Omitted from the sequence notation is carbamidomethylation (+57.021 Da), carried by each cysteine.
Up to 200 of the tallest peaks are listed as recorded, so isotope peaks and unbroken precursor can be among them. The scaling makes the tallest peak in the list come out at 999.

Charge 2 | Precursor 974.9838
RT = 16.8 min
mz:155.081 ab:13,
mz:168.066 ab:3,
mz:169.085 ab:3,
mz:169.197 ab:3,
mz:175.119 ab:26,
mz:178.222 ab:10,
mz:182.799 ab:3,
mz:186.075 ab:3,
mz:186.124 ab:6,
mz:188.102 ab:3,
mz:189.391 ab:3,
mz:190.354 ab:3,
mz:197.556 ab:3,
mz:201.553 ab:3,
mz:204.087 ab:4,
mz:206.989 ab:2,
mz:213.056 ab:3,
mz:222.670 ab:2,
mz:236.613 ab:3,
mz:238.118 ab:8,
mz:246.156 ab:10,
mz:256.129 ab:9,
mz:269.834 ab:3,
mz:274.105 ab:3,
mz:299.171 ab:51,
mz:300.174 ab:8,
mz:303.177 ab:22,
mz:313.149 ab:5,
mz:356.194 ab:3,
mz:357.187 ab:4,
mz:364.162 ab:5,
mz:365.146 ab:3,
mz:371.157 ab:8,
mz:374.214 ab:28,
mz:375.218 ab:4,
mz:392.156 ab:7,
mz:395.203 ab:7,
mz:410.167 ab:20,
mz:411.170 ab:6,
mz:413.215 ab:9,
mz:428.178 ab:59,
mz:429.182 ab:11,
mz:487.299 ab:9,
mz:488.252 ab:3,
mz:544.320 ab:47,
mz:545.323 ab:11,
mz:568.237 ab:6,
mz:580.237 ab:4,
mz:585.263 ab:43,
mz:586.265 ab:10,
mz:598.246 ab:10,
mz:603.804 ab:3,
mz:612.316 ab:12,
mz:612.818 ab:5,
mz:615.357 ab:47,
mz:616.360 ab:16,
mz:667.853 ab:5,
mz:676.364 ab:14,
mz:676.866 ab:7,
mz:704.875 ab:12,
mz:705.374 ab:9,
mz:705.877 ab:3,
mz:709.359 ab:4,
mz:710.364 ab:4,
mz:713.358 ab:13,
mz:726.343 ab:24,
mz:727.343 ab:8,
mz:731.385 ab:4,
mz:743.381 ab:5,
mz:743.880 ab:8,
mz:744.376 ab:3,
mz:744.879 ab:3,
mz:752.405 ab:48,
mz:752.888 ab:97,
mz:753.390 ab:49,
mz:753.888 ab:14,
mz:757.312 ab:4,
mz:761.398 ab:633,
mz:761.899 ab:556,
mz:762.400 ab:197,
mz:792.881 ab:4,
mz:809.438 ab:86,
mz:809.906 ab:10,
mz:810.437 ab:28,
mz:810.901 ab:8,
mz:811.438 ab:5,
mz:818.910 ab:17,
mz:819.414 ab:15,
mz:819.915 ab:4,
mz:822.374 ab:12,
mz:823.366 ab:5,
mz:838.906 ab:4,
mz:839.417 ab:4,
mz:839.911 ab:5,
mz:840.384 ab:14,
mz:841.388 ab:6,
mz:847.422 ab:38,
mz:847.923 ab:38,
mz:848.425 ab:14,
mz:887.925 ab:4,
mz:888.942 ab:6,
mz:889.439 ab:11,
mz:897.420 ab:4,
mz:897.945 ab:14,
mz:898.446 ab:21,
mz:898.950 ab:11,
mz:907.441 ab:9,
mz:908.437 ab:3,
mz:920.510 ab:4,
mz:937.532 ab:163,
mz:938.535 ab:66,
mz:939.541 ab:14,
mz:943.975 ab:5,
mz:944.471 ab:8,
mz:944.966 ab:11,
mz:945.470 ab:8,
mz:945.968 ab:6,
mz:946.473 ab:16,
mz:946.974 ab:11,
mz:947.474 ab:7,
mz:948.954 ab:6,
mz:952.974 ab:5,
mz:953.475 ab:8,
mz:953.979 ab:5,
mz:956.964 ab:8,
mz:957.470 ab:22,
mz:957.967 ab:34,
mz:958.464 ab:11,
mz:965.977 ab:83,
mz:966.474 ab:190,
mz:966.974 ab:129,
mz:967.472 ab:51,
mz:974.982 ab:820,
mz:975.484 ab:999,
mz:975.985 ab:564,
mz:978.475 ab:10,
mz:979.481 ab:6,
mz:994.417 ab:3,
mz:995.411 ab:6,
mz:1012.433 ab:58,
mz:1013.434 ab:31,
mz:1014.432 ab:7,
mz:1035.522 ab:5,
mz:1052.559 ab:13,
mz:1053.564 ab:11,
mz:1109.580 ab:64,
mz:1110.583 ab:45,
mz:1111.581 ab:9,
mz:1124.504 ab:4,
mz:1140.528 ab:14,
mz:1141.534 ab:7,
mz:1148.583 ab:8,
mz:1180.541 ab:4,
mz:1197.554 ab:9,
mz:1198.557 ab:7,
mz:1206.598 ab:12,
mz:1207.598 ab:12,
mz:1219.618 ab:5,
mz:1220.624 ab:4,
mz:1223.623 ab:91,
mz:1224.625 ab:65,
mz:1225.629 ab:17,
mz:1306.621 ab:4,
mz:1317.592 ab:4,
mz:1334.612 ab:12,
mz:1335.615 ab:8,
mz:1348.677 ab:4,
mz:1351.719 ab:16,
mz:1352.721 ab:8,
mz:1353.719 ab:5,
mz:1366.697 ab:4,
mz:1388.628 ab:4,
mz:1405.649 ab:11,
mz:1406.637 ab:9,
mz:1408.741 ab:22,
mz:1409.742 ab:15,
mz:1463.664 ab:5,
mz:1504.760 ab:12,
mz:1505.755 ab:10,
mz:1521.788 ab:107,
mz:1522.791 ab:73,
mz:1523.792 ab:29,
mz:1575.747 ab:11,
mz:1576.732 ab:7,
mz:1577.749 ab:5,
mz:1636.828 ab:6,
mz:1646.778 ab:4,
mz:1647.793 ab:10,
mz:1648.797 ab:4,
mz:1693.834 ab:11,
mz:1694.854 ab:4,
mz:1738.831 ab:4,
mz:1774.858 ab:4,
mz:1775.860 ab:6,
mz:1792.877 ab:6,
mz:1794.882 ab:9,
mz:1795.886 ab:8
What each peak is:
* 175.12 = y1
* 246.16 = y2
* 303.18 = y3
* 374.21 = y4
* 487.30 = y5
* 544.32 = y6
* 615.36 = y7
* 809.44 = y9
* 937.53 = y10
* 1052.56 = y11
* 1109.58 = y12
* 1223.62 = y13
* 612.32 = y13++
* 1351.72 = y14
* 676.36 = y14++
* 1408.74 = y15
* 704.88 = y15++
* 1521.79 = y16
* 761.40 = y16++
* 1636.83 = y17
* 818.91 = y17++
* 1693.83 = y18
* 847.42 = y18++
* 1794.88 = y19
* 897.95 = y19++
* 946.47 = y20++
* 155.08 = b2
* 256.13 = b3
* 313.15 = b4
* 428.18 = b5
* 598.25 = b7
* 726.34 = b8
* 840.38 = b9
* 1012.43 = b11
* 1140.53 = b12
* 1197.55 = b13
* 1334.61 = b14
* 1405.65 = b15
* 1575.75 = b17
* 1646.78 = b18
* 1774.86 = b20
* 887.93 = b20++
* 357.19 = y4-NH3
* 920.51 = y10-NH3
* 1206.60 = y13-NH3
* 603.80 = y13-NH3++
* 667.85 = y14-NH3++
* 1504.76 = y16-NH3
* 752.89 = y16-NH3++
* 809.91 = y17-H2O++
* 838.91 = y18-NH3++
* 888.94 = y19-H2O++
* 889.44 = y19-NH3++
* 238.12 = b3-H2O
* 410.17 = b5-H2O
* 580.24 = b7-H2O
* 822.37 = b9-H2O
* 994.42 = b11-H2O
* 995.41 = b11-NH3
* 1317.59 = b14-NH3
* 1388.63 = b15-NH3
* 1306.62 = a14
* 965.98 = prec-H2O++
* 966.47 = prec-NH3++
* 974.98 = prec++
* 186.12 = int(GK)
* 274.11 = int(TGD)
* 299.17 = int(P[Oxidation]GK)
* 371.16 = int(PTGD)
* 413.22 = int(P[Oxidation]GKN)
* 585.26 = int(P[Oxidation]GKNGD)
* 300.17 = int(P[Oxidation]GK) iso1
* 375.22 = y4 iso1
* 411.17 = b5-H2O iso1
* 429.18 = b5 iso1
* 545.32 = y6 iso1
* 586.27 = int(P[Oxidation]GKNGD) iso1
* 612.82 = y13++ iso1
* 616.36 = y7 iso1
* 676.87 = y14++ iso1
* 705.37 = y15++ iso1
* 705.88 = y15++ iso2
* 727.34 = b8 iso1
* 753.39 = y16-NH3++ iso1
* 753.89 = y16-NH3++ iso2
* 761.90 = y16++ iso1
* 762.40 = y16++ iso2
* 810.44 = y9 iso1
* 811.44 = y9 iso2
* 819.41 = y17++ iso1
* 819.92 = y17++ iso2
* 841.39 = b9 iso1
* 847.92 = y18++ iso1
* 848.43 = y18++ iso2
* 898.45 = y19++ iso1
* 898.95 = y19++ iso2
* 938.54 = y10 iso1
* 939.54 = y10 iso2
* 946.97 = y20++ iso1
* 947.47 = y20++ iso2
* 966.97 = prec-NH3++ iso1
* 967.47 = prec-NH3++ iso2
* 975.48 = prec++ iso1
* 975.99 = prec++ iso2
* 1013.43 = b11 iso1
* 1014.43 = b11 iso2
* 1053.56 = y11 iso1
* 1110.58 = y12 iso1
* 1111.58 = y12 iso2
* 1141.53 = b12 iso1
* 1198.56 = b13 iso1
* 1207.60 = y13-NH3 iso1
* 1224.63 = y13 iso1
* 1225.63 = y13 iso2
* 1335.62 = b14 iso1
* 1352.72 = y14 iso1
* 1353.72 = y14 iso2
* 1409.74 = y15 iso1
* 1505.76 = y16-NH3 iso1
* 1522.79 = y16 iso1
* 1523.79 = y16 iso2
* 1775.86 = b20 iso1
* 1795.89 = y19 iso1
First choice: GPTGDP[Oxidation]GKNGDKGHAGLAGAR [90%]
Modifications: oxidation on P6
Chemical formula: C79H129N29O29
Monoisotopic mass: 1947.9511 Da
Explained intensity: 93%
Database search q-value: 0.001
From protein: Collagen alpha-2(I) chain (COL1A2, P08123)
Location: 499-519
Species: Homo sapiens
Neutral mass: 1947.953 Da
Order taken from the database: none

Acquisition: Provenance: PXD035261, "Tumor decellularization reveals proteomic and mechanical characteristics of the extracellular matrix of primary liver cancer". Organism(s): Homo sapiens. The protein sample was treated with trypsin for digestion. Tandem mass spectra were obtained on Orbitrap Fusion Lumos by means of HCD fragmentation.